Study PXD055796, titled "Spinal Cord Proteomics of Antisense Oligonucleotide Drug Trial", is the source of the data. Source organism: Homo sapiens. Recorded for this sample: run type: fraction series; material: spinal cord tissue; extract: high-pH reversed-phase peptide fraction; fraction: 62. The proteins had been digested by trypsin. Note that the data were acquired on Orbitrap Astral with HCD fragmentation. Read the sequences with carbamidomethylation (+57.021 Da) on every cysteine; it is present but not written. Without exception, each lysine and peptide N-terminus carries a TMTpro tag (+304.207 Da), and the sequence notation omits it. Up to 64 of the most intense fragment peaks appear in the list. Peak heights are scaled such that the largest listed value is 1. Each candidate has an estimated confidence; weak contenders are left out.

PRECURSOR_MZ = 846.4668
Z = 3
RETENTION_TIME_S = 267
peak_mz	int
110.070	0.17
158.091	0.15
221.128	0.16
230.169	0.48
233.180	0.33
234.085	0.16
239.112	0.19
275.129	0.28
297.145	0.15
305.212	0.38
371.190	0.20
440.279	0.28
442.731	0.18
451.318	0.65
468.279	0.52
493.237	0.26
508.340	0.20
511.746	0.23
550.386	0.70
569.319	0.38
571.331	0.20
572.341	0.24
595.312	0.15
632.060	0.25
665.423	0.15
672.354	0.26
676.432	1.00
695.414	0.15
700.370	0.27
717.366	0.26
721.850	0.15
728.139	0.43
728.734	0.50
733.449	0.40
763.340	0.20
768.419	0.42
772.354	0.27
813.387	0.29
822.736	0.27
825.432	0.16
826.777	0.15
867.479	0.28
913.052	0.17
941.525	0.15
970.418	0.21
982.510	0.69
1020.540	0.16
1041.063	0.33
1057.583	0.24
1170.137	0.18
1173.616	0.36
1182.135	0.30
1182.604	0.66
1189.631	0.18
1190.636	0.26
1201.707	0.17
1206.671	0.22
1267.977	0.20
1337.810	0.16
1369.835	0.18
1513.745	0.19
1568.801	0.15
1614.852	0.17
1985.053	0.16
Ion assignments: y1 +K 451.318, y2 +V 550.386, y3 +D 665.423, b1 +Y 468.279, b2 +T 569.319, b4 +AQ 768.419, b5 +V 867.479, b6 +D 982.510, b8 +AE 1182.604, y6-H2O 1337.810, a1 440.279, tag ion 305.212
Candidate: YTAQVDAEEKEDVK [0.99]
Mods: only the fixed ones
Share of listed intensity explained: 29%
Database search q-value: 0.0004
Protein match: ATP synthase peripheral stalk subunit d, mitochondrial (ATP5PD, O75947)